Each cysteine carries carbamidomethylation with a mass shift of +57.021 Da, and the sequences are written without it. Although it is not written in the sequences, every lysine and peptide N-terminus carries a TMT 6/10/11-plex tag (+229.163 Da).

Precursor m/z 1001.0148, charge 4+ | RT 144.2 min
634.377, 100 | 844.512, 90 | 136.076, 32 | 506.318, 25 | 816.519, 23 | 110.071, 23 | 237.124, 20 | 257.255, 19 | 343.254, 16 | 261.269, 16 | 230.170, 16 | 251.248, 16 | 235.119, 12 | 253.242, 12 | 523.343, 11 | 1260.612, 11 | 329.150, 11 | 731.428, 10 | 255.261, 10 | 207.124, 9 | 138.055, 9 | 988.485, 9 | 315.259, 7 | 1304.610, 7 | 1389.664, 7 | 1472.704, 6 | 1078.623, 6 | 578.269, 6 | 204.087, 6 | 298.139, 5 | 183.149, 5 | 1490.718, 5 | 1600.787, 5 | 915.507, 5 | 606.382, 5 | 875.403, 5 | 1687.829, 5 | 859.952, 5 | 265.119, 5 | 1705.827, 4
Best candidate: IYQPLPHTNQPAELHSVQENKSEEETLTYF
ID confidence: high
Competing matches: none close
PTMs: only the fixed ones
Precursor mass error: +1.0 ppm
Matched intensity: 71%
Backbone bonds with an ion: 8 of 29
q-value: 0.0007
From protein: Cystatin-A/B (MGAL_10B028728, A0A8B6BUQ4)
Protein positions: 74-103
Organism: Mytilus galloprovincialis
Observed mass: 4000.030 Da
Order not fixed by the main ion series: P6-H7, T8-E13, L14-T28, Y29-F30
Identified fragments: imm H at 110.071, imm Y at 136.076, internal-PH-CO at 207.124, tag ion at 230.170, internal-PH at 235.119, internal-TY-CO at 237.124, internal-TY at 265.119, internal-PAE at 298.139, a1 at 315.259, y2 at 329.150, b1 at 343.254, b2 at 506.318, internal-PHTNQ at 578.269, a3 at 606.382, b3 at 634.377, b4 at 731.428, a5 at 816.519, b5 at 844.512, b13++ at 859.952, b7 at 1078.623

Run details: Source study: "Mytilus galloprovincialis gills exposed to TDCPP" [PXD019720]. The material is from Mytilus galloprovincialis. The sample: run type: fraction series; material: gills; mixed conditions: control, solvent control (acetone) and TDCPP 10 µg/L at 7 and 28 days; extract: high pH reversed-phase peptide fraction; fraction: fraction 4. The proteins were cleaved with trypsin. The spectra were recorded on LTQ Orbitrap Elite.